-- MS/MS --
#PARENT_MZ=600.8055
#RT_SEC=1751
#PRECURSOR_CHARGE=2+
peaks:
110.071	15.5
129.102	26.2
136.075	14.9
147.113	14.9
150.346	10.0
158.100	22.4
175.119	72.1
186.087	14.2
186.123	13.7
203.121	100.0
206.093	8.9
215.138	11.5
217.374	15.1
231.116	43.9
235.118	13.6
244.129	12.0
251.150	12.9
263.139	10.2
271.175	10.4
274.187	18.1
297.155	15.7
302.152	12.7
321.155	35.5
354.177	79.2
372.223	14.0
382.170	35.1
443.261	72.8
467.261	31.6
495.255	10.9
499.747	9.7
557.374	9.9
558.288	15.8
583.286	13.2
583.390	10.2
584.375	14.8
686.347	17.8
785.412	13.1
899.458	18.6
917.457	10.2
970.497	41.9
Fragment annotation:
147.113 → y1 +K
443.261 → y4 +PAQ
558.288 → y5 +D
686.347 → y6 +Q
785.412 → y7 +V
899.458 → y8 +N
970.497 → y9 +A
231.116 → b2 +MV
302.152 → b3 +A
129.102 → y1-H2O
203.121 → a2
297.155 → internal PAQ
Match: MVANVQDPAQK - very strong
Modifications: none
Matched intensity: 42%
Protein match: UTP--glucose-1-phosphate uridylyltransferase (A0A0F7SP94)
Location: 43-53
Protein's organism: Phaffia rhodozyma
Measured neutral mass: 1199.596 Da

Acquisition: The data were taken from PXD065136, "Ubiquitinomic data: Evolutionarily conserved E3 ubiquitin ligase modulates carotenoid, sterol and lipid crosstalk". The sample comes from Phaffia rhodozyma. Conditions of this sample: strain: CBS 6938; material: cells; time: 12 h culture; extract: K-ε-GG ubiquitin remnant peptide enrichment. Protein digestion was performed with trypsin. MS2 spectra: HCD, acquired on Q Exactive HF-X.